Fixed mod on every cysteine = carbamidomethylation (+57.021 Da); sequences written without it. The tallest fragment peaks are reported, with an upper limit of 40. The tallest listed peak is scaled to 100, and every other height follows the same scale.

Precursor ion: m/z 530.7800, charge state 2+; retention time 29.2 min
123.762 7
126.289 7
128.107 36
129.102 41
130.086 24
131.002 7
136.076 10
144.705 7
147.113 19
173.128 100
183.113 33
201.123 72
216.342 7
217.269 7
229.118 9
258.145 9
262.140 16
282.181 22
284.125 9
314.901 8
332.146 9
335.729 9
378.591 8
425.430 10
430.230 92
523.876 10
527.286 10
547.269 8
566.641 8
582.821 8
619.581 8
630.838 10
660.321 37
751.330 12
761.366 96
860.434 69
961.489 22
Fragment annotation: 129.102 y1-H2O; 130.086 y1-NH3; 147.113 y1; 173.128 a2; 183.113 b2-H2O; 201.123 b2; 262.140 y2; 282.181 b3-H2O; 284.125 int(PAD); 332.146 int(TET); 430.230 y4; 660.321 y6; 761.366 y7; 860.434 y8; 961.489 y9
Possible identities:
  VTVTETPADK (99%)
Modifications: none
Formula: C45H77N11O18
Precursor mass error: +0.6 ppm
Matched intensity: 76%
Cleavages seen: 7 of 9
Source protein: Maternal protein tudor-like isoform X1 (LOC113498000, A0A7E5VZE7)
Species: Trichoplusia ni
Precursor neutral mass: 1059.545 Da

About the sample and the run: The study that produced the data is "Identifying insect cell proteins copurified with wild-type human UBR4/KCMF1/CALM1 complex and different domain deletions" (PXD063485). Species of origin: Trichoplusia ni. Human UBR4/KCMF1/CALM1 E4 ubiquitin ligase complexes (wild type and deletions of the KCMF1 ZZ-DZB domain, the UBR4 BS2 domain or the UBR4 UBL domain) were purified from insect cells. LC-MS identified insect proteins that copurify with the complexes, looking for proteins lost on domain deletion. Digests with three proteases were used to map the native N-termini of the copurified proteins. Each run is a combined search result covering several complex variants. The sample: strain: High Five cells; material: purified recombinant human UBR4/KCMF1/CALM1 complex with copurified insect proteins; extract: HisTrap affinity and size-exclusion purification. The proteins underwent trypsin digestion. Setup: Orbitrap Exploris 480, HCD.